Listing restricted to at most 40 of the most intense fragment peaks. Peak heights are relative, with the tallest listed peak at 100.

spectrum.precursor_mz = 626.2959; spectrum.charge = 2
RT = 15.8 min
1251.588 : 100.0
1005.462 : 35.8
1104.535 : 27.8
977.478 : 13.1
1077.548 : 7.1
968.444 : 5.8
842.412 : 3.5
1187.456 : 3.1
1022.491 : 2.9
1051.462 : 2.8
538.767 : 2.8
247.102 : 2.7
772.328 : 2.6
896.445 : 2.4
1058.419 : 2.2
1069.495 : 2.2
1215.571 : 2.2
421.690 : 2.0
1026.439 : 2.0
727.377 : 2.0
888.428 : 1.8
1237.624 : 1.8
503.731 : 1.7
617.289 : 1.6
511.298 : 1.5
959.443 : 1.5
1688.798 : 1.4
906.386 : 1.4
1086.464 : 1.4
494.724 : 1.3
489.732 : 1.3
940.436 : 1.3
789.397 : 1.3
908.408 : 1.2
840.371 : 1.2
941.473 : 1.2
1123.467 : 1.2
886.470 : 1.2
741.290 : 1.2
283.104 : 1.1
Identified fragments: 741.29 (y6); 840.37 (y7 +V); 1026.44 (y8 +W); 511.30 (b4); 727.38 (b6 +DT); 842.41 (b7 +D); 1005.46 (b8 +Y); 1104.54 (b9 +V); 494.72 (b8-NH3++); 617.29 (parent-H2O++); 1251.59 (parent)
Putative peptide: PKWVDTDYVE, probability 99%
Modifications: none; Molecular formula: C58H82N12O19; Calculated mass: 1250.5819 Da; Mass error: -3.7 ppm; Intensity explained: 70%; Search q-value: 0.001; Protein match: Large ribosomal subunit protein mL38 (mrpl-38, Q9BL86); Location: 376-385; Precursor neutral mass: 1250.577 Da

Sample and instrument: The material is from Caenorhabditis elegans. The study tests whether the C. elegans METTL13 ortholog METL-13 methylates elongation factor EEF-1A at the N-terminal G2 and at K55, as the human enzyme does. EEF-1A was enriched from wild-type and metl-13(tm6870) mutant worm extracts, and its methylation was measured by LC-MS/MS. The protease used was Glu-C.